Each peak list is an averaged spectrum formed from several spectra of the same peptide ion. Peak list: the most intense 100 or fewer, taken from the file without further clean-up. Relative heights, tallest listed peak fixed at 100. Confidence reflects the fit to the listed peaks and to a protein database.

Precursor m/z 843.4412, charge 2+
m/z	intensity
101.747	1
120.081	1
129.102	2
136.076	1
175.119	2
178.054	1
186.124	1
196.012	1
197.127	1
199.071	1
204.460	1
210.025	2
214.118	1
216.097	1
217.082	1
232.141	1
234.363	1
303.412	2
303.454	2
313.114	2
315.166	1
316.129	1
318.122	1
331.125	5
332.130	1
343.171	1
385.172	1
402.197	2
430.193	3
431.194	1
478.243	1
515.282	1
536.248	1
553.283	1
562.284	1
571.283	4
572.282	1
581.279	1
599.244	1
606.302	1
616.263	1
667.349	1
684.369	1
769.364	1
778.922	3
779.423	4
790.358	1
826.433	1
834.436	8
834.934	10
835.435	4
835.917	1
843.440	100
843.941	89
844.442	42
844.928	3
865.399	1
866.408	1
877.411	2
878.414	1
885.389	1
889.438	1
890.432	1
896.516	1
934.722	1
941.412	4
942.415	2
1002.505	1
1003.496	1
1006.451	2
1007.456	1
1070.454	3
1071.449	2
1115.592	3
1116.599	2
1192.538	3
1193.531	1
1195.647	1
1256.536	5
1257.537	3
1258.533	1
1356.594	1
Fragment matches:
175.119  y1
562.284  y5
790.358  y7
889.438  y8
1002.505  y9
1115.592  y10
778.922  y14 2+
343.171  b3
571.283  b5
684.369  b6
896.516  b8
1195.647  b11
318.122  y2-NH3
553.283  b5-H2O
667.349  b6-NH3
779.423  b7-H2O
834.436  parent-H2O 2+
834.934  parent-NH3 2+
843.440  parent 2+
186.124  int. VN-CO
214.118  int. VN
572.282  b5 isotope
835.435  parent-NH3 2+ isotope
843.941  parent 2+ isotope
844.442  parent 2+ 2nd isotope
890.432  y8 isotope
1003.496  y9 isotope
1116.599  y10 isotope
Best hit: EGRIDILVNNAGVC(+57.02)R
Match probability: 0.99
Could also be: none
Formula: C69H120N24O23S
Organism: Escherichia coli

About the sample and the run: Species of origin: Escherichia coli. The experiment used HCD for fragmentation.